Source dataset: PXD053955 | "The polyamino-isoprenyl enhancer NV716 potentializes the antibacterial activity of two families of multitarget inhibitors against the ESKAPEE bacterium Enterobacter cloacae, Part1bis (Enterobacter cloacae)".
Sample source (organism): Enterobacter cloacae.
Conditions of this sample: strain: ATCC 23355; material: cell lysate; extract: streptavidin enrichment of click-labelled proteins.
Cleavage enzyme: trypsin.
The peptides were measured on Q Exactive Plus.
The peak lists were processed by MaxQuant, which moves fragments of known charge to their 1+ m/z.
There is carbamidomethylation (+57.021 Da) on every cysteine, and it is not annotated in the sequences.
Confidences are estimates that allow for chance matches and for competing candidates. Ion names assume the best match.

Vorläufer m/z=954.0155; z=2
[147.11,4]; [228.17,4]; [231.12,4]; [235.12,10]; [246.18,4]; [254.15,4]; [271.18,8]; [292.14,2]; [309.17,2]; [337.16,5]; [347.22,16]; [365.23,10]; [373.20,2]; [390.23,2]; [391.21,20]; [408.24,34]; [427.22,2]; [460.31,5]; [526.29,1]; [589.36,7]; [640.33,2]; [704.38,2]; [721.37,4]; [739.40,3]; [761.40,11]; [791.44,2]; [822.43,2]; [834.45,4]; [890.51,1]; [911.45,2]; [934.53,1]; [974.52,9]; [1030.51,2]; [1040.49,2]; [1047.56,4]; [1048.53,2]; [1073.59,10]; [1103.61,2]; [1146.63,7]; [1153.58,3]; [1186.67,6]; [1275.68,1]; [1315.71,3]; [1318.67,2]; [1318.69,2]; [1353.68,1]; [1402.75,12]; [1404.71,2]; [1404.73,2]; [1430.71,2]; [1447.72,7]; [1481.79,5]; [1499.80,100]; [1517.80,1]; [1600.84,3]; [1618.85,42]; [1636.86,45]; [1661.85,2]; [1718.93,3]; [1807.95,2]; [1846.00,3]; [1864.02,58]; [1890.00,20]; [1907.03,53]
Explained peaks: y14 at 1499.80, precursor at 1907.03, y15 at 1636.86, y15-H2O at 1618.85, b3 at 408.24, b3-NH3 at 391.21, y13 at 1402.75, y7 at 761.40, y10 at 1073.59, int(HP) at 235.12, y9 at 974.52, b2 at 271.18, b10 at 1146.63, y5 at 589.36, b13 at 1447.72, y11 at 1186.67, y14-H2O at 1481.79, y4 at 460.31, y2 at 246.18, y1 at 147.11, b9 at 1047.56, b7 at 834.45, y2-H2O at 228.17, b6 at 721.37, b2-NH3 at 254.15, y12 at 1315.71, y16 at 1807.95, b12 at 1318.67, b3-H2O at 390.23, b13-NH3 at 1430.71, b15 at 1661.85, b15-H2O^2 at 822.43, int(PSEI) at 427.22, int(PSEIVN) at 640.33, y6 at 704.38, int(K(carb)H) at 309.17, int(PSEIV) at 526.29
Peptide matches:
1. VK(carb)HPSEIVNVGDEITVK (prob. 0.65)
2. (carb)-VKHPSEIVNVGDEITVK (prob. 0.20)
Protein match: 30S ribosomal protein S1 (rpsA, A0A144M1H7); Position in protein: 228-244; Precursor neutral mass: 1906.016 Da